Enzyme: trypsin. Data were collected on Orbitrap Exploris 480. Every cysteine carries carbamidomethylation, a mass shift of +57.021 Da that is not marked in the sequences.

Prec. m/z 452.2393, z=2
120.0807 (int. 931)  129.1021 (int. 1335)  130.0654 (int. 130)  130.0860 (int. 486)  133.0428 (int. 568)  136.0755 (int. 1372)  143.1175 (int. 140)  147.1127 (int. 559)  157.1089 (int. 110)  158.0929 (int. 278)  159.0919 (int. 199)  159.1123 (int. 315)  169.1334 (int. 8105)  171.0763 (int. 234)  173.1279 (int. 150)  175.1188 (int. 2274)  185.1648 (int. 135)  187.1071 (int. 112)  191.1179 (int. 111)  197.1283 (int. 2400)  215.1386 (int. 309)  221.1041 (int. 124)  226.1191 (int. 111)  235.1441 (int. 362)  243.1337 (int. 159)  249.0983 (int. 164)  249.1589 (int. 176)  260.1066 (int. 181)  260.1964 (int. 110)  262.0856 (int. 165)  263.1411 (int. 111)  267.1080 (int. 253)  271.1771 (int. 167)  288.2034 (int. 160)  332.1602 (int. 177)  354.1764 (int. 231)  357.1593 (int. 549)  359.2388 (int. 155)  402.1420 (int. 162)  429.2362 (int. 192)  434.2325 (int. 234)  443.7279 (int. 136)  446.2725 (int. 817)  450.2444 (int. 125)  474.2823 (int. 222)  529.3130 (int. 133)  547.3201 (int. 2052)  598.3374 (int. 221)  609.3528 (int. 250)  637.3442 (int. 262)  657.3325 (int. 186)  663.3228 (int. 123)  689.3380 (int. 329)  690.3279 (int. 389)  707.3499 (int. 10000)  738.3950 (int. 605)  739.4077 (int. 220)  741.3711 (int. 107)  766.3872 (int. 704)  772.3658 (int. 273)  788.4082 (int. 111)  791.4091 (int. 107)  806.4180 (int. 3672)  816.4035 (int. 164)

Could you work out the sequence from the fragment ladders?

Precursor (2+) at m/z 452.2393: neutral mass 902.464 Da.

From the C-terminus, the y series, with water plus one proton (19.018) as its origin:
y1 175.1188: +156.1010 = R
y2 288.2034: +113.0846 = L/I
y3 359.2388: +71.0354 = A
y4 446.2725: +87.0337 = S
y5 547.3201: +101.0476 = T
y6 707.3499: +160.0298 = C(+57.02)
y7 806.4180: +99.0681 = V
Final y -> MH+: 97.05 = P

The b series is read from the N-terminus and starts from a proton (1.007):
b2 197.1283: +196.1210 = perhaps P + V (order unknown)
b3 357.1593: +160.0310 = C(+57.02)

Spectrum assigned to PVCTSALR (calc. 902.464 Da). Telling L from I takes more than these masses.

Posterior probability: 99%
Marked peaks:
133.0428 immonium C(cam)
157.1089 y1-H2O+
158.0929 y1-NH3+
169.1334 a2+
175.1188 y1+
197.1283 b2+
260.1066 int. VC
262.0856 int. CT
271.1771 y2-NH3+
288.2034 y2+
354.1764 y6++
357.1593 b3+
359.2388 y3+
443.7279 p-NH3++
446.2725 y4+
529.3130 y5-H2O+
547.3201 y5+
689.3380 y6-H2O+
690.3279 y6-NH3+
707.3499 y6+
788.4082 y7-H2O+
806.4180 y7+